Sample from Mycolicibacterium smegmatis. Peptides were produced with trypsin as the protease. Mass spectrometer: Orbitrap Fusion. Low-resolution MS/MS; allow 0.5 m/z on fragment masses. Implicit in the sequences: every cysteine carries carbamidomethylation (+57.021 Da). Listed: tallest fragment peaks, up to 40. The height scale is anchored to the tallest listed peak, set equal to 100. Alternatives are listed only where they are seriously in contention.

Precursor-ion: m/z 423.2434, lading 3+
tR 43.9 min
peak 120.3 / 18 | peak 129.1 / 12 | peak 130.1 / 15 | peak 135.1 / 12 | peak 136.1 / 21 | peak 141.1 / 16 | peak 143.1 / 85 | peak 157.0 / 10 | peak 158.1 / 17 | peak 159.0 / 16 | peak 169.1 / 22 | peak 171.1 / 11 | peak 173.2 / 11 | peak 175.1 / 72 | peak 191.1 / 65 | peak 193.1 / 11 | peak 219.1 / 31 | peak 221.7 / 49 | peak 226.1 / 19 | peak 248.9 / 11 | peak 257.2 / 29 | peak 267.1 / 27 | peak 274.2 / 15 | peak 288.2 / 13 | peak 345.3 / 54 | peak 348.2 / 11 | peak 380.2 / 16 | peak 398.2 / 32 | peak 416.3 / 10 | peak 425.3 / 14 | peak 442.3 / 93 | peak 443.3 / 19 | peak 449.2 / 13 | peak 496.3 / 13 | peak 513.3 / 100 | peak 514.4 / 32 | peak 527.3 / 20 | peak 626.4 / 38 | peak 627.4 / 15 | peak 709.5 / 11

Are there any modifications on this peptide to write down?
The answer is no.

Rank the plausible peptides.
FLHEVTVPAVR, probability 99%

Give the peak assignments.
y1-NH3 at 158.1; y3^2 at 173.2; y1 at 175.1; y4^2 at 221.7; y2-NH3 at 257.2; y2 at 274.2; y3 at 345.3; b3-H2O at 380.2; b3 at 398.2; y4-NH3 at 425.3; y4 at 442.3; y4 13C at 443.3; b4 at 527.3; b5 at 626.4; b5 13C at 627.4

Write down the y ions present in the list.
y1, y2, y3 and y4.

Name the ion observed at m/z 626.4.
m/z 626.4 is b5: the first 5 residues (FLHEV), charge 1+.

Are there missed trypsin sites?
Zero missed sites.